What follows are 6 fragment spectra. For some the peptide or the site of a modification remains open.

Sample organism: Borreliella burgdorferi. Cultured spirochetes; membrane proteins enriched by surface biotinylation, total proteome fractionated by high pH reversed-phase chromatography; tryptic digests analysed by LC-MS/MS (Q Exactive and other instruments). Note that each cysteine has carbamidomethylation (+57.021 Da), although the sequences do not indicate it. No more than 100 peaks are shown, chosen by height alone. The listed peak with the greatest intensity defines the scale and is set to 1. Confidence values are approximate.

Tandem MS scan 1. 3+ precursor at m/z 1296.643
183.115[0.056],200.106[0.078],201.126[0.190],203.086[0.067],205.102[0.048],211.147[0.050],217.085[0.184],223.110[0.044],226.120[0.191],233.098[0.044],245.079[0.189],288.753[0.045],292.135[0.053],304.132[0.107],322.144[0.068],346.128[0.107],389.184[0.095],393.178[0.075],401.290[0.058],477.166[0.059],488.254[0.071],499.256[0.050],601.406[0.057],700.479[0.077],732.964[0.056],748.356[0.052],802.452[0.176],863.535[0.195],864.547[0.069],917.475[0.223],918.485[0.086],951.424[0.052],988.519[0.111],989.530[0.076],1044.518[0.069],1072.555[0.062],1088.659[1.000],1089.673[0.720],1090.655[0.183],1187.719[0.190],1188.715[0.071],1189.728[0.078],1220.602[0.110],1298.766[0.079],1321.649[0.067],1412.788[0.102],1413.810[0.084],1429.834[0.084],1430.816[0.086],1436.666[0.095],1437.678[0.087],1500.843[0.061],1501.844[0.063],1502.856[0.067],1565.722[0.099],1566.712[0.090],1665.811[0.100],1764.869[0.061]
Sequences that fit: none found

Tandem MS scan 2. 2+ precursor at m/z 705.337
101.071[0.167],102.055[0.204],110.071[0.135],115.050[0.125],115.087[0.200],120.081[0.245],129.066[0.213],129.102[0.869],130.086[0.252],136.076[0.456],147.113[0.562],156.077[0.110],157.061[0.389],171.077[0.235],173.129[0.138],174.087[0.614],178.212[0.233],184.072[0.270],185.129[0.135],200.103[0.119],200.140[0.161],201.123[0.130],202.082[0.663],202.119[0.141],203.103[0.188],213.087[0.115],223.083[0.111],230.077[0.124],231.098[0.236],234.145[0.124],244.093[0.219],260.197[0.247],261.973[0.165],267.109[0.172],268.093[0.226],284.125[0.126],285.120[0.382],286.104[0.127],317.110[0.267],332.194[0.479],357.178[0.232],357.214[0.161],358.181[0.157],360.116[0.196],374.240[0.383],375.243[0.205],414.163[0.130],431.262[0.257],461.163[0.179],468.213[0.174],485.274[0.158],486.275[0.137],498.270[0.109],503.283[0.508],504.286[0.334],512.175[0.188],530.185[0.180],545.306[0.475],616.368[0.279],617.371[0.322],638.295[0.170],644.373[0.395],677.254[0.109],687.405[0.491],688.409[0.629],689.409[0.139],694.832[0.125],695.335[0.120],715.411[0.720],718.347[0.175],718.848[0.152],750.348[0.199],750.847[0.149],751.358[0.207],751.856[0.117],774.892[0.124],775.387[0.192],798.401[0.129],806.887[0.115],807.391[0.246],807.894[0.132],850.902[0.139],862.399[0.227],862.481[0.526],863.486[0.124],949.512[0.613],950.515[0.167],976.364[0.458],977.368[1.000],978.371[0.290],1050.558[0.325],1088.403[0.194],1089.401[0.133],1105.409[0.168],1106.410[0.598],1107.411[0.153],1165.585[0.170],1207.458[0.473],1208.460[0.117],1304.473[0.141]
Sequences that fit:
1) (ac)-SN(deam)DTSFAVNVNAK (possible, 55%)
2) (ac)-SNDTSFAVNVNAK selected as M+1 (unlikely, 30%)
Deamidation and a 13C precursor both add about 1 Da.
Assigned peaks, taking the likeliest candidate: a1 = 102.055; imm F = 120.081; y1-H2O = 129.102; y1-NH3 = 130.086; y1 = 147.113; y2-H2O = 200.140; y2-NH3 = 201.123; y3 = 332.194; y4 = 431.262; y5 = 545.306; y6 = 644.373; y7 = 715.411; y8 = 862.481; y8 iso1 = 863.486; y9 = 949.512; y9 iso1 = 950.515; y10 = 1050.558; y11 = 1165.585

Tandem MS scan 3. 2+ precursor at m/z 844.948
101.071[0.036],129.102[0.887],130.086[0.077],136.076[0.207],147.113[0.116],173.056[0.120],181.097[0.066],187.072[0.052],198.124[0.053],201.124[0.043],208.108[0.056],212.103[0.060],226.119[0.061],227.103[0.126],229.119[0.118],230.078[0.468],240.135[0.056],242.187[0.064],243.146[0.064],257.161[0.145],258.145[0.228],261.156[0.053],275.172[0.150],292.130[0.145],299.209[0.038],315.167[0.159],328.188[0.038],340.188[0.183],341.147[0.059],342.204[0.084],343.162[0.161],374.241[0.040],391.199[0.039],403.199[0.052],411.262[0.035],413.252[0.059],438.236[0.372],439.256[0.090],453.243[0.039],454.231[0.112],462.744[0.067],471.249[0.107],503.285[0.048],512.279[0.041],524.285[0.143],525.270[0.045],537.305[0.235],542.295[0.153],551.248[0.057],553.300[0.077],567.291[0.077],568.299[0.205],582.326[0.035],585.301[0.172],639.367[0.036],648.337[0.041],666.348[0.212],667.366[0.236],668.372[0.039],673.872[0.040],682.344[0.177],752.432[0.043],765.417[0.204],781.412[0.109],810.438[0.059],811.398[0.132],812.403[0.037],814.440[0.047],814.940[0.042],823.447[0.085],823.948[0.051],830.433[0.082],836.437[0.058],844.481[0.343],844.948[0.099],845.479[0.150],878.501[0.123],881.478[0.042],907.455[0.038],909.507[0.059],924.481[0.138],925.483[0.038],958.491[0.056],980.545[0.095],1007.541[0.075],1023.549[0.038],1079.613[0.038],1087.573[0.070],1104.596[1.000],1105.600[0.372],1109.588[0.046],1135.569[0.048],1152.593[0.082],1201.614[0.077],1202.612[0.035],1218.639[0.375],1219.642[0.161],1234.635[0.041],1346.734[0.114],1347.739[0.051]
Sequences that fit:
1) (ac)-EGLKNPEIVEVYQK selected as M+1 (possible, 55%)
2) (ac)-EGLKN(deam)PEIVEVYQK (unlikely, 35%)
Deamidation and a 13C precursor both add about 1 Da.
Assigned peaks, taking the likeliest candidate: imm Q = 101.071; y1-H2O = 129.102; y1-NH3 = 130.086; imm Y = 136.076; y1 = 147.113; y2-H2O = 257.161; y2-NH3 = 258.145; y2 = 275.172; internal-GLK = 299.209; internal-VEV = 328.188; internal-PEI = 340.188; internal-NPE = 341.147; internal-EIV = 342.204; internal-VYQ = 391.199; internal-GLKN = 413.252; y3 = 438.236; internal-PEIV = 439.256; internal-NPEI = 454.231; internal-EIVE = 471.249; y4 = 537.305; internal-PEIVE = 568.299; y5-H2O = 648.337; y5 = 666.348; internal-PEIVEV = 667.366; internal-PEIVEV iso1 = 668.372; y11(2+) = 673.872; y6 = 765.417; y7 = 878.501; y8 = 1007.541; y9-NH3 = 1087.573; y9 = 1104.596; y9 iso1 = 1105.600; y10-NH3 = 1201.614; y10-NH3 iso1 = 1202.612; y10 = 1218.639; y10 iso1 = 1219.642; y11 = 1346.734; y11 iso1 = 1347.739

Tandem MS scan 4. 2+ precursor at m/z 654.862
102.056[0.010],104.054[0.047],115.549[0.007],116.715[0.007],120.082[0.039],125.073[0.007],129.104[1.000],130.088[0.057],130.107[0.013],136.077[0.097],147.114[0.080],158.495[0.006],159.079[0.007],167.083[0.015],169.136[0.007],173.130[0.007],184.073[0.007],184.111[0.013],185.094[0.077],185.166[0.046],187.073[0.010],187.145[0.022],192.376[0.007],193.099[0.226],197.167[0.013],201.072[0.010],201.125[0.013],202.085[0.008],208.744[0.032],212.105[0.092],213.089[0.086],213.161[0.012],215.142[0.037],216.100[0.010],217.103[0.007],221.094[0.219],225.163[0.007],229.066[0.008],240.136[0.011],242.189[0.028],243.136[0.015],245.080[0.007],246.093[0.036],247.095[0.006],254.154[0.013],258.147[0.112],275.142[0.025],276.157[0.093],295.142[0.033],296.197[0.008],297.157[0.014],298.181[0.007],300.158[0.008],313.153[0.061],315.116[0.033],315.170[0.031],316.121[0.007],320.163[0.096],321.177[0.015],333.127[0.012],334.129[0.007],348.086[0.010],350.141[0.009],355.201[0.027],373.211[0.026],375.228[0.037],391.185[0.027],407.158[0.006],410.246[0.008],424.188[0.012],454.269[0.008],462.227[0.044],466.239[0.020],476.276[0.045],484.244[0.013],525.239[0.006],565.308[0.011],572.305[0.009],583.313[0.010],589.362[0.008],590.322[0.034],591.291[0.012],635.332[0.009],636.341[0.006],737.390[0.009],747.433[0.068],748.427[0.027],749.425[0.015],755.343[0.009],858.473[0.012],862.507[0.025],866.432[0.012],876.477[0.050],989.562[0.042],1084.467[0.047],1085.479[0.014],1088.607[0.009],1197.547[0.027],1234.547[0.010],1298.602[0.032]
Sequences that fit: none found

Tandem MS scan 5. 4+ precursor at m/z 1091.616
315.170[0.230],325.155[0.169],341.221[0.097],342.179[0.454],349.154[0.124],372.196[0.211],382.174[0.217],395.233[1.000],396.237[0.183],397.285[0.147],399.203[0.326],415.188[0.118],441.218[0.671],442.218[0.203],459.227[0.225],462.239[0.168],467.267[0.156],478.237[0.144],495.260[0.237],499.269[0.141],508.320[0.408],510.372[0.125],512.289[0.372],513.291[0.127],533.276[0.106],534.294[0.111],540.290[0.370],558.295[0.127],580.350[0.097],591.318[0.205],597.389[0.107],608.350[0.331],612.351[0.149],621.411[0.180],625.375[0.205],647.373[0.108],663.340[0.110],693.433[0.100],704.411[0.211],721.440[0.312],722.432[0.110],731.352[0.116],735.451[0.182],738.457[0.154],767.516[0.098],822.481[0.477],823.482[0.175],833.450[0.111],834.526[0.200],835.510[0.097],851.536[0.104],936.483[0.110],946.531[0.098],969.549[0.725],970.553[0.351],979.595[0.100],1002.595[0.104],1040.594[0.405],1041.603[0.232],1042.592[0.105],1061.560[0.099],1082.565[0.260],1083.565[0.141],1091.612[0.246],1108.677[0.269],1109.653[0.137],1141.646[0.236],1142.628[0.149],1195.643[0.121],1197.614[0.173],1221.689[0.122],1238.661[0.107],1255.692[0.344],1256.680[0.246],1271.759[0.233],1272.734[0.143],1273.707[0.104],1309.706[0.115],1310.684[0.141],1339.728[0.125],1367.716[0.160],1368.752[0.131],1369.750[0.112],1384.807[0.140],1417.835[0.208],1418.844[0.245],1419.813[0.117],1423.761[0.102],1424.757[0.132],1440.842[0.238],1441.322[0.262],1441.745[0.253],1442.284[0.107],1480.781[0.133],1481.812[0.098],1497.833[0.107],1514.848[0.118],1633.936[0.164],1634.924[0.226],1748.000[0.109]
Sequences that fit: unknown

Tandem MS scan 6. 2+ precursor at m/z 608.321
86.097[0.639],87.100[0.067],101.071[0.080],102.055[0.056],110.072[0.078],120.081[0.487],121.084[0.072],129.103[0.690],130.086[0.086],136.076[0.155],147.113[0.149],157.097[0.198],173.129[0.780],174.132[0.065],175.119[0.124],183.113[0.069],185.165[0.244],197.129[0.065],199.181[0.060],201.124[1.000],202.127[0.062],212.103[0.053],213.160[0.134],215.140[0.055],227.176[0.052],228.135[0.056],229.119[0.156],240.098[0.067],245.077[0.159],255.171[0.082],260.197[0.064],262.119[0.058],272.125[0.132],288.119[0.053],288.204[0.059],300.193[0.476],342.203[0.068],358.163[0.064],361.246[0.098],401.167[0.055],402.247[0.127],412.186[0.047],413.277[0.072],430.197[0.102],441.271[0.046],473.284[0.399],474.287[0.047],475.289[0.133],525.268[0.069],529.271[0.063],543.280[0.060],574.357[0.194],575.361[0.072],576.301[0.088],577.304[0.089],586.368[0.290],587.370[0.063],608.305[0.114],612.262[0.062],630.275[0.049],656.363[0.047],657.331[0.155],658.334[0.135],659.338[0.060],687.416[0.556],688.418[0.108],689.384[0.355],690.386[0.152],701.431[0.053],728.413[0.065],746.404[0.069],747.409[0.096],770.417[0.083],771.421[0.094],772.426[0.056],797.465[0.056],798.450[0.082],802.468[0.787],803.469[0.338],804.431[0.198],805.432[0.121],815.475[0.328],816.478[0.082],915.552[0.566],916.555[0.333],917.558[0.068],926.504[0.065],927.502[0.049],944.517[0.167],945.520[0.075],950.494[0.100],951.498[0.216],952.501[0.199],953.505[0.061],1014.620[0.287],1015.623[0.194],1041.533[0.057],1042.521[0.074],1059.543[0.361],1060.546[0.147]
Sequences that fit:
1) (ac)-LDEQTLANIR selected as M+1 (probable, 90%)
Mods: acetylation on the N-terminus
Assigned peaks: imm L/I = 86.097; imm L/I iso1 = 87.100; imm Q = 101.071; imm E = 102.055; y1 = 175.119; y2 = 288.204; y3 = 402.247; y4 = 473.284; y4 iso1 = 474.287; y5 = 586.368; y5 iso1 = 587.370; y6 = 687.416; y6 iso1 = 688.418; y7-H2O = 797.465; y7-NH3 = 798.450; y7 = 815.475; y7 iso1 = 816.478; y8-H2O = 926.504; y8-H2O iso1 = 927.502; y8 = 944.517; y8 iso1 = 945.520; y9-H2O = 1041.533; y9-NH3 = 1042.521; y9 = 1059.543; y9 iso1 = 1060.546